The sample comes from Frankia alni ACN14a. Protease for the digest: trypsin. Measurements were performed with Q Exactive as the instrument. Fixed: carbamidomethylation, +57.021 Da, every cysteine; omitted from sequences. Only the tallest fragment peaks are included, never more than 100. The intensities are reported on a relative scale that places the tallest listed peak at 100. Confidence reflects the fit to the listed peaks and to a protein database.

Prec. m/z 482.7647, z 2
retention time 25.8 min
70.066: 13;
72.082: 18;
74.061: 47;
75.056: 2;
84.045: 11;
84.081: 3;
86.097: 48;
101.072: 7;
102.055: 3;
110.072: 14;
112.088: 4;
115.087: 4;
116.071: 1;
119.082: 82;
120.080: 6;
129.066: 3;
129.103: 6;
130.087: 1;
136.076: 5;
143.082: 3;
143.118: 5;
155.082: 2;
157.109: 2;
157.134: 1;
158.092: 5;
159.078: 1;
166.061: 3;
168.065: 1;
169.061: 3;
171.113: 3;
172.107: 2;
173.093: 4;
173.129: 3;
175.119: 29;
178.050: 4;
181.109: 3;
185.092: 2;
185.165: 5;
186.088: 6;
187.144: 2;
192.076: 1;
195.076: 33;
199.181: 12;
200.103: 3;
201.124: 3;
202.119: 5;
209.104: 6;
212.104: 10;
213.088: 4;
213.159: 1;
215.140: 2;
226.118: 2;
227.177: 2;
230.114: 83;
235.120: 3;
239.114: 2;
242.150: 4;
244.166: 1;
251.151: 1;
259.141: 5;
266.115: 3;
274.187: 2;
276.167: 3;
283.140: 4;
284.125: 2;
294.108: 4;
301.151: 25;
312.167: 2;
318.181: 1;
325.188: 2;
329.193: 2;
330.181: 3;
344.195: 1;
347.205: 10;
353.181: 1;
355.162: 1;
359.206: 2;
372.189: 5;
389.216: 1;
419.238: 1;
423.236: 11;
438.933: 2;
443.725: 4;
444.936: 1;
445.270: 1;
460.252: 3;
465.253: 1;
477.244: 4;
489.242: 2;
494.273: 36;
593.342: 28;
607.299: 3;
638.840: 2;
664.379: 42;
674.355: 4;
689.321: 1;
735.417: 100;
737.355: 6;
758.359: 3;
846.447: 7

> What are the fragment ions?
735.417 (y7), 230.114 (b2), 74.061 (a1), 664.379 (y6), 494.273 (y4), 175.119 (y1), 593.342 (y5), 301.151 (b3), 72.082 (imm. V), 423.236 (y8-18^2), 84.045 (imm. Q-17), 212.104 (b2-18), 347.205 (y3), 846.447 (y8-17), 101.072 (imm. Q), 120.080 (imm. F), 143.118 (internal-AV-28), 158.092 (y1-17), 202.119 (a2), 372.189 (b4), 259.141 (y2-17), 213.088 (b2-17), 173.093 (internal-AT), 283.140 (b3-18), 242.150 (internal-AAV), 115.087 (internal-AA-28), 477.244 (y4-17), 112.088 (imm. R-17), 330.181 (y3-17), 276.167 (y2), 143.082 (internal-AA), 171.113 (internal-AV), 200.103 (internal-QA), 157.109 (y1-18), 329.193 (y3-18), 284.125 (b3-17), 155.082 (internal-AT-18), 359.206 (y7-18^2), 172.107 (internal-QA-28), 355.162 (b4-17), 344.195 (a4), 318.181 (internal-AVF)

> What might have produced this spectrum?
TQAAVFATR
Chance of being right: 0.99
Other candidates: none in contention

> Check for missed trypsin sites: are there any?
There are none.

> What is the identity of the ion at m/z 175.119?
The ion at m/z 175.119 is y1, corresponding to the last residue (R), charge 1+.

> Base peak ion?
Peak at m/z 735.417, assigned y7: the last 7 residues (AAVFATR), charge 1+.